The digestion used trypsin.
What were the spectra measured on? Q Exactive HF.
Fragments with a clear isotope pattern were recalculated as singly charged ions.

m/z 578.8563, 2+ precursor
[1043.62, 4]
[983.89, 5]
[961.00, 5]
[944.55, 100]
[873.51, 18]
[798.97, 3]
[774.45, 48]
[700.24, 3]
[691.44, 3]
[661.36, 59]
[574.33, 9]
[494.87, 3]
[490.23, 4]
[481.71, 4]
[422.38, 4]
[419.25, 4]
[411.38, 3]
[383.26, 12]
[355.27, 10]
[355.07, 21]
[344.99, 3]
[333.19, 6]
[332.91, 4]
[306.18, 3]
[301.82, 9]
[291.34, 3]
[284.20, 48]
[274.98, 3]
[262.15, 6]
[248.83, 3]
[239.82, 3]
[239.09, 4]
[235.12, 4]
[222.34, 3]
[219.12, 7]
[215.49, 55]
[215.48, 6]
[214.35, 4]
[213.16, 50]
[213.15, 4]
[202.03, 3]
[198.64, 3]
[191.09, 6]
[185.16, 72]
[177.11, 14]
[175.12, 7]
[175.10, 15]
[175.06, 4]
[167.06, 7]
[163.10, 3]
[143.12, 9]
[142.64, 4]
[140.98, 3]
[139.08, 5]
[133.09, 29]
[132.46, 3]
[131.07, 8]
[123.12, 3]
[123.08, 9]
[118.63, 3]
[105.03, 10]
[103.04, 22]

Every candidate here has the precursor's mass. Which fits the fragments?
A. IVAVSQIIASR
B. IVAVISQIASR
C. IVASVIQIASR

IVAVISQIASR, listed as B.

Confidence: almost certain
Ions assigned:
175.12 y1
185.16 a2
213.16 b2
262.15 y2
284.20 b3
333.19 y3
355.27 a4
383.26 b4
574.33 y5
661.36 y6
774.45 y7
873.51 y8
944.55 y9
1043.62 y10